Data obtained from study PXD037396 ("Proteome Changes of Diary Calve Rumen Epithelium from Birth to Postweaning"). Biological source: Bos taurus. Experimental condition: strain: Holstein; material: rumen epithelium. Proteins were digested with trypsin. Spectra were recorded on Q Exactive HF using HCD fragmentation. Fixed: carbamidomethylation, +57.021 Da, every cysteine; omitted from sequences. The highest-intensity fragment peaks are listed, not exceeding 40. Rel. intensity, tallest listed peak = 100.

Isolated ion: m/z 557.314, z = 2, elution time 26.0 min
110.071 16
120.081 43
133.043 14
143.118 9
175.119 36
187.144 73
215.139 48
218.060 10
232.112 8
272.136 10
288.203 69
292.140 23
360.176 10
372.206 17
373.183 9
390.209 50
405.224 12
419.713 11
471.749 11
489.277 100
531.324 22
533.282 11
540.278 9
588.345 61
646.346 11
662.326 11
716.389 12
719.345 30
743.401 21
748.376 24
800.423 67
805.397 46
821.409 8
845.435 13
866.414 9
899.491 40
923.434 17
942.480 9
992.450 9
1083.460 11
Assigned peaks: 175.12 -> y1 +R | 288.20 -> y2 +I | 531.32 -> y5 +AAT | 646.35 -> y6 +D | 743.40 -> y7 +P | 372.21 -> y7^2+ | 800.42 -> y8 +G | 899.49 -> y9 +V | 215.14 -> b2 +TL | 187.14 -> a2
Candidate: TLVGPDAATIR, very high
Chemical formula: C48H84N14O16
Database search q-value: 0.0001
Source protein: Envoplakin (EVPL, E1B9N6)
Protein positions: 198-208
Species: Bos taurus
Precursor neutral mass: 1112.613 Da
Stretches of unproven order: T1-L2, A7-T9